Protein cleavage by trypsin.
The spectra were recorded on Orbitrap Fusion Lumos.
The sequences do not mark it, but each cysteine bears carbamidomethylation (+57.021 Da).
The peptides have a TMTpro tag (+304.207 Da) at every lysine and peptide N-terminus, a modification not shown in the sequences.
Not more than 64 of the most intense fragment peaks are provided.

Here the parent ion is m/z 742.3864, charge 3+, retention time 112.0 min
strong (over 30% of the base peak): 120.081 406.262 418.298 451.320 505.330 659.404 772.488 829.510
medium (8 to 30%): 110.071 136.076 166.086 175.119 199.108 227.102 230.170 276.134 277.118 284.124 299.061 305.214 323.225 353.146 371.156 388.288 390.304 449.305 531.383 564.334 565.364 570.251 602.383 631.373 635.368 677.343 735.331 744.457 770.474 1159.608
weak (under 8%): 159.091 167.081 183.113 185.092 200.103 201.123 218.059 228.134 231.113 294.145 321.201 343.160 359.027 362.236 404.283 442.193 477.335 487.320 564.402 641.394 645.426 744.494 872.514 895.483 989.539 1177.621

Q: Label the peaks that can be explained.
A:
166.086 y1
294.145 y2
735.331 y7
418.298 b1
602.383 b3
659.404 b4
772.488 b5
829.510 b6
989.539 b7
1177.621 b9
276.134 y2-18
277.118 y2-17
641.394 b4-18
1159.608 b9-18
390.304 a1
744.494 a5
167.081 int. PS-18
183.113 int. LS-18
185.092 int. PS
199.108 int. PE-28
200.103 int. AQ
201.123 int. LS
218.059 int. GC
227.102 int. PE
228.134 int. GIG
284.124 int. PEG
371.156 int. SPEG
442.193 int. PEGSA
570.251 int. PEGSAQ
120.081 imm. F
305.214 cleaved tag

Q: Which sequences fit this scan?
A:
1) LPSGIGCSTILSPEGSAQF 0.98